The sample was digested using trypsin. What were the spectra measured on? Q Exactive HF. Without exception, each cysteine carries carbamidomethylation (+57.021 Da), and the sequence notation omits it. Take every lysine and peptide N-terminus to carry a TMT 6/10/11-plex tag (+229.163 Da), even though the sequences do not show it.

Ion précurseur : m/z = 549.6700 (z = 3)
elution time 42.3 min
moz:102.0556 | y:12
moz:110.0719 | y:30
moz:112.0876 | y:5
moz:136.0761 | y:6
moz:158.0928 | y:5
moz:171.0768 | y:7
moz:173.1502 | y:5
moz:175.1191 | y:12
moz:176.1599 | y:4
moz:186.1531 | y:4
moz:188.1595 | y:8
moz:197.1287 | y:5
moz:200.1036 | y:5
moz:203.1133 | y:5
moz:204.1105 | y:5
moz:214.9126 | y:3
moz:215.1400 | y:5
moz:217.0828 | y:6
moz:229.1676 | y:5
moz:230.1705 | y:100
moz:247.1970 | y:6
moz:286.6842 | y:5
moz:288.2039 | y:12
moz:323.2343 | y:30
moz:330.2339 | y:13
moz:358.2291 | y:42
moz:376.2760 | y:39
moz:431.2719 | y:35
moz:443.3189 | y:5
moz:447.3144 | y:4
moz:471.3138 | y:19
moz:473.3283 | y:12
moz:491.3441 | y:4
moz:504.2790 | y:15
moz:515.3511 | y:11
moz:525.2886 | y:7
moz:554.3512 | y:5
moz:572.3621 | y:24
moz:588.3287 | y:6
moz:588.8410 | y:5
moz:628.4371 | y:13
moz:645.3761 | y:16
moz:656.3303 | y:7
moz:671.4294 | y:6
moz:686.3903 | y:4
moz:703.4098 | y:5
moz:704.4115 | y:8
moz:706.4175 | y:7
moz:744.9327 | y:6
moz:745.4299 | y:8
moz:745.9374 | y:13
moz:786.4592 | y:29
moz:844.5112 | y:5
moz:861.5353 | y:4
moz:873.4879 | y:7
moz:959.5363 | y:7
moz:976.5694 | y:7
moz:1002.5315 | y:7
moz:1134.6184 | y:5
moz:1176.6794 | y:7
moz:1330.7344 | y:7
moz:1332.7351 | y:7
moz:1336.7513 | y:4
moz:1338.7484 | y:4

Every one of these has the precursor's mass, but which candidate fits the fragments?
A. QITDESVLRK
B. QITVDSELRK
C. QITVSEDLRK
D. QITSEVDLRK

Answer: B

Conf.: high
Explained peaks:
102.0556  imm. E
112.0876  imm. R-NH3
197.1287  internal IT-H2O
215.1400  internal IT
217.0828  internal SE
230.1705  tag ion
323.2343  y3++
330.2339  a1
358.2291  b1
376.2760  y1
431.2719  y5++
443.3189  a2
471.3138  b2
515.3511  y2-NH3
554.3512  b3-H2O
572.3621  b3
588.8410  y8++
628.4371  y3-NH3
671.4294  b4
786.4592  b5
844.5112  y5-NH3
861.5353  y5
873.4879  b6
959.5363  y6-NH3
976.5694  y6
1002.5315  b7
1176.6794  y8